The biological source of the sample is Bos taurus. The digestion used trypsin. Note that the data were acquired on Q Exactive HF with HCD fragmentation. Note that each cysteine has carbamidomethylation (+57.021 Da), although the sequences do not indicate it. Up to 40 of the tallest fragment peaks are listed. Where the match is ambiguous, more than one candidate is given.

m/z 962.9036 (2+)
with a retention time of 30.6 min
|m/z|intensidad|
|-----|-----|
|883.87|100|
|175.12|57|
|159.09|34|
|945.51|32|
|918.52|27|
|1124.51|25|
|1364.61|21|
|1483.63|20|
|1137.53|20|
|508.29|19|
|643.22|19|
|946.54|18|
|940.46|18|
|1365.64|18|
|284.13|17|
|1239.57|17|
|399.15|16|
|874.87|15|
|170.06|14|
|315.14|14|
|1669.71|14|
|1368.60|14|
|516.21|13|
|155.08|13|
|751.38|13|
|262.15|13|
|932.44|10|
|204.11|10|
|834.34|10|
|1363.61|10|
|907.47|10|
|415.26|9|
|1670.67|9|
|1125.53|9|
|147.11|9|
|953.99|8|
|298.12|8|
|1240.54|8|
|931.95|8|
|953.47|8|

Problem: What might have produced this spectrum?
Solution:
  SAPGEDEDCGGVQDFVSR: 0.99

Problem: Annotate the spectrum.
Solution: int. PG 155.08 | y_1 175.12 | y_2 262.15 | int. PGE 284.13 | int. PGED 399.15 | y_4 508.29 | int. PGEDED 643.22 | y_6 751.38 | y_16-H2O^2+ 874.87 | y_16^2+ 883.87 | y_8 907.47 | y_10 1124.51 | y_11 1239.57 | y_12 1368.60 | y_13 1483.63 | y_15 1669.71

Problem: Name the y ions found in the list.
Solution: y1, y2, y4, y6, y8, y10, y11, y12, y13, y15 and y16.

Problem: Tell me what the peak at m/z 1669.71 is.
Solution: The m/z 1669.71 peak is y_15, meaning the last 15 residues (GEDEDCGGVQDFVSR), charge 1+.